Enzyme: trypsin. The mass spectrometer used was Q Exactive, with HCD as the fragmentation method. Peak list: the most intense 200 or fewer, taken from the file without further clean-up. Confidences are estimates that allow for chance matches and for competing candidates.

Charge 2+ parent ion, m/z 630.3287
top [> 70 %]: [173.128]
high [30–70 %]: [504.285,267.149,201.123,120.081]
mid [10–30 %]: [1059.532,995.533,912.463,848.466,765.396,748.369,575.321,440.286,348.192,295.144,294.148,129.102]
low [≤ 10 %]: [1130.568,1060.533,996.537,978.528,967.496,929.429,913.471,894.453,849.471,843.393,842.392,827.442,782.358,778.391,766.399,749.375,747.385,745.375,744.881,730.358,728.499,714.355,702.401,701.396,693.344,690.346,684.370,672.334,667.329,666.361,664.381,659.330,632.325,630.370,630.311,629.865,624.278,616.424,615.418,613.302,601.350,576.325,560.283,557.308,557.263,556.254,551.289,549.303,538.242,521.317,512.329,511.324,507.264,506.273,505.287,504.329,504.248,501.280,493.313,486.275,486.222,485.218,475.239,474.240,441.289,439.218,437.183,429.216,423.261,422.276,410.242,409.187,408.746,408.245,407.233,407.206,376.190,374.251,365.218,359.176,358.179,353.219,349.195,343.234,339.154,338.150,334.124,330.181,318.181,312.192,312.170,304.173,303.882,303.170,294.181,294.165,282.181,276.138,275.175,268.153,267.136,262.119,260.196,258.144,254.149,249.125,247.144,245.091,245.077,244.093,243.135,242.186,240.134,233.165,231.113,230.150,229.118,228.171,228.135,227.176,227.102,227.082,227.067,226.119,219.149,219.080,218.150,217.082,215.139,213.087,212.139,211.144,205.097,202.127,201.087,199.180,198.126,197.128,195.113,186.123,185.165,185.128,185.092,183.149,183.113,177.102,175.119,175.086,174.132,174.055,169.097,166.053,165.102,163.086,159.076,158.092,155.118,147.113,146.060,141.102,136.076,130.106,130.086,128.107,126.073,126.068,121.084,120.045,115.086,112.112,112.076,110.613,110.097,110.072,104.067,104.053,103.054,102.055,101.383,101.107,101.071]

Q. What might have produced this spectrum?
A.
1. TVFFW[Trp->Kynurenin]APIM[Oxidation]K (prob. 0.90)

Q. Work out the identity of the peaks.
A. 173.13 a2, 504.29 y4, 120.08 F immonium, 201.12 b2, 267.15 int(FF-CO), 440.29 y4-CH4SO, 129.10 y1-H2O, 575.32 y5, 995.53 y8-CH4SO, 294.15 y2, 765.40 y6, 1059.53 y8, 912.46 y7, 848.47 y7-CH4SO, 348.19 b3, 748.37 y6-NH3, 295.14 int(FF), 511.32 y5-CH4SO, 996.54 y8-CH4SO M+1, 701.40 y6-CH4SO, 358.18 int(PIM[Oxidation]), 505.29 y4 M+1, 1060.53 y8 M+1, 147.11 y1, 338.15 int(FW[Trp->Kynurenin]), 913.47 y7 M+1, 485.22 int(FFW[Trp->Kynurenin]), 174.13 a2 M+1, 766.40 y6 M+1, 576.33 y5 M+1, 230.15 y2-CH4SO, 441.29 y4-CH4SO M+1, 130.09 y1-NH3, 849.47 y7-CH4SO M+1, 702.40 y6-CH4SO M+1, 211.14 int(PI), 121.08 F immonium M+1, 556.25 int(FFW[Trp->Kynurenin]A), 183.15 int(PI-CO), 202.13 b2 M+1, 268.15 int(FF-CO) M+1, 276.14 y2-H2O, 407.23 y3, 409.19 int(FW[Trp->Kynurenin]A), 486.28 y4-H2O, 219.15 int(VF-CO), 183.11 b2-H2O, 749.38 y6-NH3 M+1, 262.12 int(W[Trp->Kynurenin]A), 330.18 b3-H2O, 349.20 b3 M+1, 247.14 int(VF), 130.11 y1-H2O M+1, 169.10 int(AP), 512.33 y5-CH4SO M+1, 282.18 int(API), 429.22 int(APIM[Oxidation]), 343.23 y3-CH4SO, 486.22 int(FFW[Trp->Kynurenin]) M+1, 339.15 int(FW[Trp->Kynurenin]) M+1, 141.10 int(AP-CO), 667.33 b5-H2O, 104.05 M immonium, 101.11 K immonium

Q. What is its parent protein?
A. Mitochondrial pyruvate carrier 2 (MPC2, O95563), residues 40 to 49.

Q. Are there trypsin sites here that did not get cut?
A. Zero missed sites.

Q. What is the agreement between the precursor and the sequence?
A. By calculation the m/z is 630.3283, which means an error of +0.7 ppm.

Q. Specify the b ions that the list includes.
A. b2 and b3.